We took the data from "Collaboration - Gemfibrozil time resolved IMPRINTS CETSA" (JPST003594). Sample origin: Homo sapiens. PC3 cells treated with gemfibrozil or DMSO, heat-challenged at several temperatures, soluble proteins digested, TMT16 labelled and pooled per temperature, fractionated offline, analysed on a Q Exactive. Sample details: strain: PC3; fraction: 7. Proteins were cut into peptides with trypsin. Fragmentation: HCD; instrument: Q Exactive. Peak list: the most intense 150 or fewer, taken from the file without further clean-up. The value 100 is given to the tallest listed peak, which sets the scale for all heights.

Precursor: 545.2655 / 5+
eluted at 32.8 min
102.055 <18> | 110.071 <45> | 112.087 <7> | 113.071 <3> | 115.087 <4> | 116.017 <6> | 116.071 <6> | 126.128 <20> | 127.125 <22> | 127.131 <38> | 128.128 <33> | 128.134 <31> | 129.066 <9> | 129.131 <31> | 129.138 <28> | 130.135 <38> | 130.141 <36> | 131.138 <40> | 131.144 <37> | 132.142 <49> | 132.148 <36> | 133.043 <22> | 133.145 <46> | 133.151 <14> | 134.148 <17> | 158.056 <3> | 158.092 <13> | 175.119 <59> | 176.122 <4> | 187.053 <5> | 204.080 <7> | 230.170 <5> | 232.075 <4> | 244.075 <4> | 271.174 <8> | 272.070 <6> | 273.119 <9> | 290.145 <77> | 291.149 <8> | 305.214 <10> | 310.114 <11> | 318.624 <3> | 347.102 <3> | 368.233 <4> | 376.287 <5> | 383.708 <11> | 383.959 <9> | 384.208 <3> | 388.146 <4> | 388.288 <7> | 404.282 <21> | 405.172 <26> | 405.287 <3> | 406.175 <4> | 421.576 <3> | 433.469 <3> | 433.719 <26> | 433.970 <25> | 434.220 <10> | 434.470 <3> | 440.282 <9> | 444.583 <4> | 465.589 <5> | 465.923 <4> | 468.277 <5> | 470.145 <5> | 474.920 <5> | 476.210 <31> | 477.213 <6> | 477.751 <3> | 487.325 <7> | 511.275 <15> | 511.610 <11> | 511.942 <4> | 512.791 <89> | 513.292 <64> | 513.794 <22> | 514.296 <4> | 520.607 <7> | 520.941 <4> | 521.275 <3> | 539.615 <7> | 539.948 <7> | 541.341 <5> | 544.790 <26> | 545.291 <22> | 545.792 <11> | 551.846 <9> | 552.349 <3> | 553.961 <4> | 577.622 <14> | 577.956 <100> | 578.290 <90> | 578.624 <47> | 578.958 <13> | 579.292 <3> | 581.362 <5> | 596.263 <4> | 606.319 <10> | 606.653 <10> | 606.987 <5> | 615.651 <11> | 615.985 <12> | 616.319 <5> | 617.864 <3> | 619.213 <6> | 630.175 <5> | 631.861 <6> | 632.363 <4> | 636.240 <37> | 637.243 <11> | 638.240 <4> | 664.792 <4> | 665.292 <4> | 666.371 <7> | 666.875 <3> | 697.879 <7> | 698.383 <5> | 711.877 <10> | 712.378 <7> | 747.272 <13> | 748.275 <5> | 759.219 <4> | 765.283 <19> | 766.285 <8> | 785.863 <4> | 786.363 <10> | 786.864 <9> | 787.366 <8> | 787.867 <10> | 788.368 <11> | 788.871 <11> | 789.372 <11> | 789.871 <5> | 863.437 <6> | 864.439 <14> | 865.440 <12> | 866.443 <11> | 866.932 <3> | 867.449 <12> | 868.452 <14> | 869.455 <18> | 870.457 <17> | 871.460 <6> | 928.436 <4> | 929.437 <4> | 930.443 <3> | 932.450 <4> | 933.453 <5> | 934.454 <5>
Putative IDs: {"(+304.21)-VHK(+304.21)EC(+57.02)C(+57.02)HGDLLEC(+57.02)ADDR": "near certain, 99%"}
Theoretical neutral mass: 2721.2918 Da
Cleavages seen: 16 of 16
Source protein: Albumin (ALB, P02769)
Residues: 264-280
Species: Bos taurus
Residues whose order the peaks leave open: none
Annotated peaks: 577.96 b9+++; 578.29 b9+++ isotope; 290.15 y2; 175.12 y1; 132.14 reporter ion; 578.62 b9+++ 2nd isotope; 133.15 reporter ion; 110.07 immonium H; 131.14 reporter ion; 127.13 reporter ion; 130.14 reporter ion; 131.14 reporter ion; 636.24 y5; 130.14 reporter ion; 132.15 reporter ion; 128.13 reporter ion; 129.13 reporter ion; 476.21 y4; 128.13 reporter ion; 129.14 reporter ion; 405.17 y3; 127.13 reporter ion; 133.04 immonium C(cam); 404.28 b1; 126.13 reporter ion; 765.28 y6; 102.06 immonium E; 134.15 reporter ion; 133.15 reporter ion; 578.96 b9+++ 3rd isotope; 158.09 y1-NH3; 747.27 y6-H2O; 615.99 b10+++ isotope; 310.11 y5-NH3++; 615.65 b10+++; 637.24 y5 isotope; 305.21 cleaved tag; 711.88 b6++; 273.12 y2-NH3; 551.85 b4++; 766.29 y6 isotope; 291.15 y2 isotope; 271.17 b2++; 112.09 immonium R-NH3; 539.62 b8+++; 520.61 b7+++; 539.95 b8+++ isotope; 487.33 b3++; 712.38 b6++ isotope; 204.08 int. C(+57.02)A-CO; 619.21 y5-NH3; 631.86 b5++; 477.21 y4 isotope; 541.34 b2; 748.28 y6-H2O isotope; 376.29 a1; 470.15 int. C(+57.02)HGD; 616.32 b10+++ 2nd isotope; 474.92 b6+++; 232.08 int. C(+57.02)A; 520.94 b7+++ isotope; 632.36 b5++ isotope; 406.18 y3 isotope; 368.23 b4+++; 176.12 y1 isotope; 388.15 y3-NH3; 347.10 int. C(+57.02)AD; 552.35 b4++ isotope; 318.62 y5++; 421.58 b5+++; 521.28 b7+++ 2nd isotope; 405.29 b1 isotope